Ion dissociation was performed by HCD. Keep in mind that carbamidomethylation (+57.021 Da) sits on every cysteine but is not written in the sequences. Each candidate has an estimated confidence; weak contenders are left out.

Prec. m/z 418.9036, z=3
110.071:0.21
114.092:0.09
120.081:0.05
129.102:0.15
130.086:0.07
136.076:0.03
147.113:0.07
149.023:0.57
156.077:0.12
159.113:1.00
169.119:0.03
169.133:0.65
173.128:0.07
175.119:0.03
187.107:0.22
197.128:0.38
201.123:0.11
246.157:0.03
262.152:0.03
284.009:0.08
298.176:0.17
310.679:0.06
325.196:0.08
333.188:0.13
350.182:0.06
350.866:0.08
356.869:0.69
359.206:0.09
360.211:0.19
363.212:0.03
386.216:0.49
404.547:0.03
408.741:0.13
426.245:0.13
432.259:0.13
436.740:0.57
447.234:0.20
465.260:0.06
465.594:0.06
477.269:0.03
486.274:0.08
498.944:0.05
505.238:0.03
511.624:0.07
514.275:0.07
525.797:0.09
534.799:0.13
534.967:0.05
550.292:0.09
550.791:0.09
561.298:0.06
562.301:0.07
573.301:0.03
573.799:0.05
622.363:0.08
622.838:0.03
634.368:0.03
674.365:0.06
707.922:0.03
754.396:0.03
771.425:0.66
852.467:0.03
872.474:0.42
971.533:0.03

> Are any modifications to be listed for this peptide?
No modifications to list.

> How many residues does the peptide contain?
A total of 12 residues.

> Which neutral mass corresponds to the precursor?
A neutral mass of 1253.689 Da follows from (m/z − 1.00728) × 3.

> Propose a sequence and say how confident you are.
1) SVPVTPARPPPH, probability 99%

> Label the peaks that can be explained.
159.113 is a2, 356.869 is y10^3, 771.425 is y7, 169.133 is internal VP-CO, 436.740 is y8^2, 386.216 is y7^2, 872.474 is y8, 197.128 is internal VP, 187.107 is b2, 110.071 is immonium H, 447.234 is y4, 298.176 is internal PVT, 534.799 is y10^2, 426.245 is internal TPAR, 156.077 is y1, 201.123 is internal VT, 525.797 is y10-H2O^2, 622.363 is internal PVTPAR, 486.274 is y9^2, 325.196 is internal PAR, 173.128 is internal VT-CO, 350.182 is y3, 971.533 is y9, 477.269 is y9-H2O^2, 754.396 is y7-NH3